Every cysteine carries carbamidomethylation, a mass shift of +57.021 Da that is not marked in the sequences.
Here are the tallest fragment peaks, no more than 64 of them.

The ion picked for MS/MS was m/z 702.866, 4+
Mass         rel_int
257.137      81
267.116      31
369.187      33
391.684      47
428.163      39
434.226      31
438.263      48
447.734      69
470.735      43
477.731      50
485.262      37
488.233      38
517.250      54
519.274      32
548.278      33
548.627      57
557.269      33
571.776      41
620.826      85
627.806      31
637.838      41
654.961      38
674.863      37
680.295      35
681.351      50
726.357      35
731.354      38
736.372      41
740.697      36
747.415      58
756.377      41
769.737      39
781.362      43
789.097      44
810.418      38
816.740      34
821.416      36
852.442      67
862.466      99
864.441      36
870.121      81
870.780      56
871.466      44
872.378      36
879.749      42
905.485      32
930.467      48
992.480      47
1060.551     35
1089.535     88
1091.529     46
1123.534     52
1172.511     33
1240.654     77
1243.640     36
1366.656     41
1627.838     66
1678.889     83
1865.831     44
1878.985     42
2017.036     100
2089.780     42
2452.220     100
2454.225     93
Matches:
1. SLGVSTTFHSLPNLNHELNKTELEK, 0.90
Calculated monoisotopic mass: 2807.4454 Da
Protein match: Lysophospholipase-like protein 1 (Lyplal1, Q3UFF7)
Position in protein: 197-221
Protein's organism: Mus musculus
Measured neutral mass: 2807.435 Da
Order not shown by the fragments: S1-L2, G3-V4, S5-H9, S10-L11, P12-N15, H16-N19, K20-K25
Fragment assignments: {"y10^2": 620.826, "y6": 747.415, "y23^3": 870.121, "b9": 930.467, "y10": 1240.654, "y14": 1678.889, "y16": 1878.985, "y21": 2452.220}

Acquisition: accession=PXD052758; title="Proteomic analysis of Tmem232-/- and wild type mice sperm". The biological source of the sample is Mus musculus. Conditions of this sample: material: sperm from caudal epididymis; time: 8 weeks old; multiplexed genotypes: Tmem232 knockout and wild type. The protein sample was treated with trypsin for digestion. Analysis was carried out on timsTOF Pro. The software merged each recognised isotope cluster into one peak at charge 1.